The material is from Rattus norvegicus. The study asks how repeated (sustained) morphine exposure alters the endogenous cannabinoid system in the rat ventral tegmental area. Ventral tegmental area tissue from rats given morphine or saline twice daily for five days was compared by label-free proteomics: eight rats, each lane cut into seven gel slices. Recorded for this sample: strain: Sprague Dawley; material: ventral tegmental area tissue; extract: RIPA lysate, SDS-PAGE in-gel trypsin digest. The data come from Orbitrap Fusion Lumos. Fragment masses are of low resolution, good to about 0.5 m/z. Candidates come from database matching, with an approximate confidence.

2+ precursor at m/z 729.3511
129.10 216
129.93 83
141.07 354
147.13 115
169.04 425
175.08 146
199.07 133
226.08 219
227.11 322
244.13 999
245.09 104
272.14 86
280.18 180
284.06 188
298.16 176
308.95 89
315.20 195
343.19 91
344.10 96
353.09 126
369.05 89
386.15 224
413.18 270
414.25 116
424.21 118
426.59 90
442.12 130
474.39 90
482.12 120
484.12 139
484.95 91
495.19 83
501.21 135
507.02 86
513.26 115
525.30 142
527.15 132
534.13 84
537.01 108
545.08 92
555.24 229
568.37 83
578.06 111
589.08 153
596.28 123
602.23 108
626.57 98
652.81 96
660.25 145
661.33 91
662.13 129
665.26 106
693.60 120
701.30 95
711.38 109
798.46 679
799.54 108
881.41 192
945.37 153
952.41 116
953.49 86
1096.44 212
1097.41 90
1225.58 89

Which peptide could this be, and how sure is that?
APEGSAM(ox)PVTDAAPK
Match confidence: high, 99%

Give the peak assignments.
129.10: y1-H2O, 141.07: a2, 147.13: y1, 169.04: b2, 226.08: y2-H2O, 227.11: y2-NH3, 244.13: y2, 280.18: b3-H2O, 298.16: b3 or y3-NH3, 315.20: y3, 386.15: y4, 424.21: b5-H2O, 442.12: b5, 495.19: b6-H2O, 501.21: y5, 513.26: b6, 602.23: y6, 660.25: b7, 701.30: y7, 798.46: y8, 799.54: y8 M+1, 945.37: y9

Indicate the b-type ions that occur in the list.
b2, b5, b6 and b7.

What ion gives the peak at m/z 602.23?
m/z 602.23, ion y6, the last 6 residues (TDAAPK), charge 1+.

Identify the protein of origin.
Septin-9 (Septin9, Q9QZR6), residues 155 to 169.